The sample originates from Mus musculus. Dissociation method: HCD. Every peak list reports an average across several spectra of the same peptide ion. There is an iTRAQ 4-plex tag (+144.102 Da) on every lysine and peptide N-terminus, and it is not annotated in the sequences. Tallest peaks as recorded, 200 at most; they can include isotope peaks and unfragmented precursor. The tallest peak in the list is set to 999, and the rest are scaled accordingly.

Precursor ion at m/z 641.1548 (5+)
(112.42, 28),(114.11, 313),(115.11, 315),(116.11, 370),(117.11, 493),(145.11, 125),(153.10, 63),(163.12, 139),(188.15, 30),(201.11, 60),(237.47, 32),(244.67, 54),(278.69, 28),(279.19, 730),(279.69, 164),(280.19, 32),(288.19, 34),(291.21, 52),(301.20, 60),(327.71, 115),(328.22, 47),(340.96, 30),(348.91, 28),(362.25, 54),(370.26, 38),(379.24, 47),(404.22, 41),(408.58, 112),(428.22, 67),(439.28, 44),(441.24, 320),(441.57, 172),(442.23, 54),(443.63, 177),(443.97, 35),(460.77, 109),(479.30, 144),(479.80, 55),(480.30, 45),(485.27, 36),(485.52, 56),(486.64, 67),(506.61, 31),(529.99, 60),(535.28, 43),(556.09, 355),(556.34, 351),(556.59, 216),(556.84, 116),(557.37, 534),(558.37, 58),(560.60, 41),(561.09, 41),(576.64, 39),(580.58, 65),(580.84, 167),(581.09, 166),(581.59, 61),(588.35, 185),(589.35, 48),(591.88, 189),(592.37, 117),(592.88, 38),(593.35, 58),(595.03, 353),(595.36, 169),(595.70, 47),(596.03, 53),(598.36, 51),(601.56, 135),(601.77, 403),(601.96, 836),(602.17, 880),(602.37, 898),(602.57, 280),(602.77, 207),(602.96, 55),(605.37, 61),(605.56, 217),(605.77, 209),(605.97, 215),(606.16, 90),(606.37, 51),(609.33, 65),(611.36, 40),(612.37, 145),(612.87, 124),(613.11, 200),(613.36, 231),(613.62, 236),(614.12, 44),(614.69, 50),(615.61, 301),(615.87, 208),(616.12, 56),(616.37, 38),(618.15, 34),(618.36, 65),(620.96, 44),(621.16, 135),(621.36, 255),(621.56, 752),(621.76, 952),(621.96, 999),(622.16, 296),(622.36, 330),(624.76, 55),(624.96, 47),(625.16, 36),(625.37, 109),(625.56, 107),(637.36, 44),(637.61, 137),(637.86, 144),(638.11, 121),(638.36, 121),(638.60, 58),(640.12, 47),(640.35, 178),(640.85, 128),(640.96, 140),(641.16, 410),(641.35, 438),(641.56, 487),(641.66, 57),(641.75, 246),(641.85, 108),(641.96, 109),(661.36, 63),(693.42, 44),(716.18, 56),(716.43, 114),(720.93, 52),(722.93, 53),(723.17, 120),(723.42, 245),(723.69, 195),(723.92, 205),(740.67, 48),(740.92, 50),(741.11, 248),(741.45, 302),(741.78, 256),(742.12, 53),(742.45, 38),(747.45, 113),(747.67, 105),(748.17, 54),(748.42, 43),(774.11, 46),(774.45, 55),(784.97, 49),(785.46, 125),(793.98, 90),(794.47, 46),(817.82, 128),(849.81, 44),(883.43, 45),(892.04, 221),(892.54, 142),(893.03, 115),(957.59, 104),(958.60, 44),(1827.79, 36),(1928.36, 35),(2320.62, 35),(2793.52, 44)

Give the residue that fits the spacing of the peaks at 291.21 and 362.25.
Observed difference: 71.04. Matching residue: alanine (A). Residue mass: 71.04.

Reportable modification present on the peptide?
Yes, the peptide bears phosphorylation on S3 and phosphorylation on S8.

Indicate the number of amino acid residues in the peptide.
Length: 20 residues.

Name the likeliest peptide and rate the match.
1. AKS(ph)PMPKS(ph)PVEEVKPKPEAK: 0.99

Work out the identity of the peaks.
tag reporter at 114.11, tag reporter at 115.11, tag reporter at 116.11, tag reporter at 117.11, tag ion at 145.11, a1 at 188.15, b2++ at 244.67, b3-H3PO4++ at 279.19, b3-H3PO4++ 13C at 279.69, b3-H3PO4++ 13C2 at 280.19, y1 at 291.21, b4-H3PO4++ at 327.71, b4-H3PO4++ 13C at 328.22, y2 at 362.25, b5++ at 442.23, y8+++ at 443.63, y8+++ 13C at 443.97, y6++ at 479.30, y6++ 13C at 479.80, y6++ 13C2 at 480.30, y9+++ at 486.64, b3-H3PO4 at 557.37, b3-H3PO4 13C at 558.37, y4 at 588.35, y4 13C at 589.35, y12+++ at 595.03, y12+++ 13C at 595.36, y12+++ 13C2 at 595.70, y12+++ 13C3 at 596.03, int(EVKP) at 598.36, prec-H3PO4^5 at 621.56, prec-H3PO4^5 13C at 621.76, prec-H3PO4^5 13C2 at 621.96, prec-H3PO4^5 13C3 at 622.16, prec^5 at 641.16, prec^5 13C at 641.35, prec^5 13C2 at 641.56, prec^5 13C3 at 641.75, b8-H3PO4++ at 661.36, y10-H2O++ at 784.97, b5-H3PO4 at 785.46, y10++ at 793.98, y10++ 13C at 794.47, y17+++ at 849.81, b5 at 883.43, y12++ at 892.04, y12++ 13C at 892.54, y12++ 13C2 at 893.03, y6 at 957.59, y6 13C at 958.60

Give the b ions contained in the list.
b2 and b5.